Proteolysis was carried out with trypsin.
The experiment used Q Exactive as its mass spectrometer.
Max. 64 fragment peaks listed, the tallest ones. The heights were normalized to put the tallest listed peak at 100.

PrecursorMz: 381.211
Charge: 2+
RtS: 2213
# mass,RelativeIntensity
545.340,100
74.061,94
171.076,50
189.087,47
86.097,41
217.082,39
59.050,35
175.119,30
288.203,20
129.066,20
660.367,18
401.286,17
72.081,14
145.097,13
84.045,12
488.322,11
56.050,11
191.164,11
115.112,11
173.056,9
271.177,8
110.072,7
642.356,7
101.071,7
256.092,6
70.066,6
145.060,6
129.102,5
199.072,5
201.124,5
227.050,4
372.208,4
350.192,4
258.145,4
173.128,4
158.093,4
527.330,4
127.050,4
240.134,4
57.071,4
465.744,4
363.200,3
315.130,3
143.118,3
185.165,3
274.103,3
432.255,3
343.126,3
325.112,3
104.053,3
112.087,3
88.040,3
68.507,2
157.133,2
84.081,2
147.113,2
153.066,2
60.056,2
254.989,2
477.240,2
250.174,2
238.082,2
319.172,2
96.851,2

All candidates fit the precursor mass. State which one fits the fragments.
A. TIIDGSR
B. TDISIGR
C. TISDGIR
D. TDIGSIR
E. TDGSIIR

E. Matched b and y ions stand at 3 for A, 5 for B, 3 for C, 6 for D and 8 for E.

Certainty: 99%
Ions assigned:
74.061 a1
86.097 immonium L/I
88.040 immonium D
112.087 immonium R-NH3
127.050 GS-H2O internal
145.060 GS internal
158.093 y1-NH3
173.056 DG internal
173.128 SI-CO internal
175.119 y1
189.087 a2
199.072 b2-H2O
201.124 SI internal
217.082 b2
240.134 GSI-H2O internal
256.092 b3-H2O
258.145 GSI internal
271.177 y2-NH3
274.103 b3
288.203 y2
343.126 b4-H2O
372.208 parent-H2O^2
401.286 y3
488.322 y4
527.330 y5-H2O
545.340 y5
642.356 y6-H2O
660.367 y6